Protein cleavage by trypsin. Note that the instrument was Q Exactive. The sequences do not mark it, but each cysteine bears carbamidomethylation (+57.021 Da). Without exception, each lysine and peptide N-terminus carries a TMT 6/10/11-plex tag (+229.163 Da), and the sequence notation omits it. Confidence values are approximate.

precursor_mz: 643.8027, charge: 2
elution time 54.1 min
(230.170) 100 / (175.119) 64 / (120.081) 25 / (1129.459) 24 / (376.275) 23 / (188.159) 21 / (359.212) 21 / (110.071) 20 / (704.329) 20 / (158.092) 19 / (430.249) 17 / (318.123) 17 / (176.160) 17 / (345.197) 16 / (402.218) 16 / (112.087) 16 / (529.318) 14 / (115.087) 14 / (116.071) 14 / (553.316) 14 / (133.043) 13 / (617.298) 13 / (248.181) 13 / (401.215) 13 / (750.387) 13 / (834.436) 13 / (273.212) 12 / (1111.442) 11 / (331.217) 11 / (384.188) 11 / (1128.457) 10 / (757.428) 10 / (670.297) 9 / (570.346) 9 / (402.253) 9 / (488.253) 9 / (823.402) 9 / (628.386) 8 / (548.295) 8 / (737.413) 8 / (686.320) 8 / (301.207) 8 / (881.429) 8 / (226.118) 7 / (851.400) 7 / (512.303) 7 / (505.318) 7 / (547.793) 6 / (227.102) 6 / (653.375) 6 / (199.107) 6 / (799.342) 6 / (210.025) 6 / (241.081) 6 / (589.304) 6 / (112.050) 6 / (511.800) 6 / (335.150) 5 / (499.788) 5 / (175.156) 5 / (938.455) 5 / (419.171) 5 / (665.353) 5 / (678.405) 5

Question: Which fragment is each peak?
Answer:
- 175.119: y1 +R
- 335.150: y2 +C
- 670.297: y5 +SFT
- 799.342: y6 +E
- 359.212: b1 +E
- 488.253: b2 +E
- 617.298: b3 +E
- 704.329: b4 +S
- 851.400: b5 +F
- 158.092: y1-17
- 318.123: y2-17
- 419.171: y3-17
- 686.320: b4-18
- 331.217: a1
- 589.304: a3
- 823.402: a5
- 112.087: immonium R-17
- 120.081: immonium F
- 133.043: immonium C(cam)
- 230.170: tag ion

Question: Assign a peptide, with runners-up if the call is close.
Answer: EEESFTCR
Conf.: 90%